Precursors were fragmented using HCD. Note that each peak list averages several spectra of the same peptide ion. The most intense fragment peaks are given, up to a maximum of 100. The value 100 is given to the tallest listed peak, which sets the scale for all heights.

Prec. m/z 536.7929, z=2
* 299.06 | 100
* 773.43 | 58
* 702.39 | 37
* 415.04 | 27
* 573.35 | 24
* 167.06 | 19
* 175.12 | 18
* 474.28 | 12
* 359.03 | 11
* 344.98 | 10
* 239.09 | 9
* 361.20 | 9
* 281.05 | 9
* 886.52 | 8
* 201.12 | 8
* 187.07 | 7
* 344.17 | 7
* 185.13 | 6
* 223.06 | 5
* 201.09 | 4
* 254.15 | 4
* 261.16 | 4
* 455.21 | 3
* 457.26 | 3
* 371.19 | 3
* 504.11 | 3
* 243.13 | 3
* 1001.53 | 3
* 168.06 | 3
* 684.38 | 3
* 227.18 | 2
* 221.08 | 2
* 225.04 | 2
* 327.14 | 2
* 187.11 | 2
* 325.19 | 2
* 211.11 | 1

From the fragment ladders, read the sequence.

Neutral precursor mass: 1071.571 Da, from m/z 536.7929 at charge 2+.

Starting from water plus a proton (19.018), the y series reads from the C-terminus:
y1 175.12: +156.10 = R
y2 361.20: +186.08 = W
y3 474.28: +113.08 = L/I
y4 573.35: +99.07 = V
y5 702.39: +129.04 = E
y6 773.43: +71.04 = A
y7 886.52: +113.09 = L/I
From the final y ion to the full peptide (MH+): 186.06 = a gap that may be A + D, or E + G (this step gives no order)

Beginning at a proton (1.007), read the b ions from the N-terminus:
b ion 187.07: +186.06 = a gap that may be W, or A + D, or E + G (this step gives no order)
b ion 371.19: +184.12 = a gap that may be A + L/I (this step gives no order)

These singly charged ions give only part of the sequence: <gap 186.06>LAEVLWR. I and L are not distinguished.

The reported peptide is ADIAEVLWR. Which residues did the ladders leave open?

186.06: AD, 186.064 by calculation
Total: 1071.571 Da calculated, 1071.571 Da from the precursor.

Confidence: near certain, 99%
Fragment matches: 773.43 (y(6)), 702.39 (y(5)), 573.35 (y(4)), 175.12 (y(1)), 474.28 (y(3)), 361.20 (y(2)), 886.52 (y(7)), 187.07 (b(2)), 344.17 (y(2)-NH3), 185.13 (IA internal), 201.09 (AE internal), 457.26 (y(3)-NH3), 371.19 (b(4)), 684.38 (y(5)-H2O)